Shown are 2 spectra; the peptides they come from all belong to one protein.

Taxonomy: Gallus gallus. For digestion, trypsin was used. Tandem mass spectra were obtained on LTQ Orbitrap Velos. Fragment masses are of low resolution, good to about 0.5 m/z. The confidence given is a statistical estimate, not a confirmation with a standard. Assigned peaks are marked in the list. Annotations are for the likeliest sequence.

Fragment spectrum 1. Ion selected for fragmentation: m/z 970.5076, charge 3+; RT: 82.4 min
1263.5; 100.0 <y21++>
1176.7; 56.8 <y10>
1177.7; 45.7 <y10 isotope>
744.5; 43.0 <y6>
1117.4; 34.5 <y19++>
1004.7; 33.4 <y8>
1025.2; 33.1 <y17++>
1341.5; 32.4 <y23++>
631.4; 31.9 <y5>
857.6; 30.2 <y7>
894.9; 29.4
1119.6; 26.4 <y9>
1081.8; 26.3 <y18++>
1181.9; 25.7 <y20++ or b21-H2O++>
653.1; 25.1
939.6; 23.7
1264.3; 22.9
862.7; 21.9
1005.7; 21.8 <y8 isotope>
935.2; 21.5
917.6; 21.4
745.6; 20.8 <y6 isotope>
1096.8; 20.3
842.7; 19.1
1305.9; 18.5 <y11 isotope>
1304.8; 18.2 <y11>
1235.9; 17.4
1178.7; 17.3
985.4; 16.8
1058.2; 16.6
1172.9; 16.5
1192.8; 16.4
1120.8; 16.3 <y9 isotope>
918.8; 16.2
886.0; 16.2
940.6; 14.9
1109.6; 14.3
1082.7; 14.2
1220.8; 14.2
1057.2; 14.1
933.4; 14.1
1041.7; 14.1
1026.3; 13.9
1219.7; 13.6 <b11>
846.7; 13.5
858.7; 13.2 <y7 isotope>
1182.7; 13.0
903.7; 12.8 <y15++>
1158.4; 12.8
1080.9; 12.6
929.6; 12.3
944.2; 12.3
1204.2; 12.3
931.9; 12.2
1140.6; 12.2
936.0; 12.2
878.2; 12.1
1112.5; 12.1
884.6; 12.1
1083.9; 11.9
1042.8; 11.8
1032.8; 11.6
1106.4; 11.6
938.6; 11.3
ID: EVGVYEAIKDDSWLKGDFILTVQQR (near certain, 99%)

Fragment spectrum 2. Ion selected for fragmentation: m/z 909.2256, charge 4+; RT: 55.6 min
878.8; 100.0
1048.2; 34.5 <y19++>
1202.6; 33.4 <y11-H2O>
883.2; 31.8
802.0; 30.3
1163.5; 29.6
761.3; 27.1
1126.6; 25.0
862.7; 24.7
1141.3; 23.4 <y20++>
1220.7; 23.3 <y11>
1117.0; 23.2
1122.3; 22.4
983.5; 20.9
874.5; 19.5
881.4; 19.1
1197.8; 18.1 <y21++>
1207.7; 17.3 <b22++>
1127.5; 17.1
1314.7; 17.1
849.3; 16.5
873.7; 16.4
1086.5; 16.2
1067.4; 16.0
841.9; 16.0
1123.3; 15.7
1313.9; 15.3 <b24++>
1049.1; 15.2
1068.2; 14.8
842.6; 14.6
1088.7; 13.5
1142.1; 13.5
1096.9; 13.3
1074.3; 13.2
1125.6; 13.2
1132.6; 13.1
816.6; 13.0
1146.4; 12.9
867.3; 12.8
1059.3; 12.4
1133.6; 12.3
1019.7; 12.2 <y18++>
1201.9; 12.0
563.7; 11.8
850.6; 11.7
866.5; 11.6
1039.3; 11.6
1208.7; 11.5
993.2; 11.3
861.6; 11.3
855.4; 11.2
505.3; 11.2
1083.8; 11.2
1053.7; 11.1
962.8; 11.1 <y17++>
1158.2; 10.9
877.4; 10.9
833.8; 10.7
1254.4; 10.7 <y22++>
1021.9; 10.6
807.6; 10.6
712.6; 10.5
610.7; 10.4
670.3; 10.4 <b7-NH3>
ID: LGVTSNDVKNVIIWGNHSSTQYPDVNHAKVNVK (near certain, 99%)

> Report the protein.
Malate dehydrogenase, cytoplasmic (MDH1, Q5ZME2).

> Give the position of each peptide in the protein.
LGVTSNDVKNVIIWGNHSSTQYPDVNHAKVNVK (171-203), EVGVYEAIKDDSWLKGDFILTVQQR (206-230).

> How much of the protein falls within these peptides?
58 of its 334 residues (17%).